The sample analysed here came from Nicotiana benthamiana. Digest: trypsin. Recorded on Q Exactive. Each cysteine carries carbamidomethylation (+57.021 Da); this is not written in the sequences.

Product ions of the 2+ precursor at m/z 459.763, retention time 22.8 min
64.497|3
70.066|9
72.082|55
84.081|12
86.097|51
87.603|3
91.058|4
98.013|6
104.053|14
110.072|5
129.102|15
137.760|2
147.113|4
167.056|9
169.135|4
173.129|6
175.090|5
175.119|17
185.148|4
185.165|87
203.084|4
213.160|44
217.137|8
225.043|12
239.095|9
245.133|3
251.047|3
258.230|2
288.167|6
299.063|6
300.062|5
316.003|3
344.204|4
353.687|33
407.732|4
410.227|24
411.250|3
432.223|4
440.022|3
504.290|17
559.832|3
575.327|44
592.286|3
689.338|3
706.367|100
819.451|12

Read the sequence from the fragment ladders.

The precursor, m/z 459.763 with charge state 2+, has neutral mass 917.511 Da.

y series, read from the C-terminus, beginning at water plus a proton (19.018):
y1 175.119: +156.101 = R
y 504.290: +329.171 = unidentified residues
y 575.327: +71.037 = A
y 706.367: +131.040 = M
y 819.451: +113.084 = L/I
From the last y ion to the whole peptide (MH+): 99.07 = V

Start at 1.007 (a proton) and follow the b series from the N-terminus:
b2 213.160: +212.153 = a gap that fits L/I + V (order open)
b3 344.204: +131.044 = M

These steps get as far as VLMA<329.171>R, leaving the gaps open. Read L as L or I.

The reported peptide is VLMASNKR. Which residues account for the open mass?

- SNK: calculated 329.170, observed 329.171
Calculated mass 917.512 Da; observed 917.511 Da.

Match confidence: almost certain
Fragment ions: 72.082: immonium V, 84.081: immonium K-17, 86.097: immonium L/I, 104.053: immonium M, 175.090: int MA-28, 175.119: y1, 185.165: a2, 203.084: int MA, 213.160: b2, 217.137: int LM-28, 245.133: int LM, 288.167: y5(2+), 344.204: b3, 353.687: y6(2+), 410.227: y7(2+), 504.290: y4, 575.327: y5, 689.338: y6-17, 706.367: y6, 819.451: y7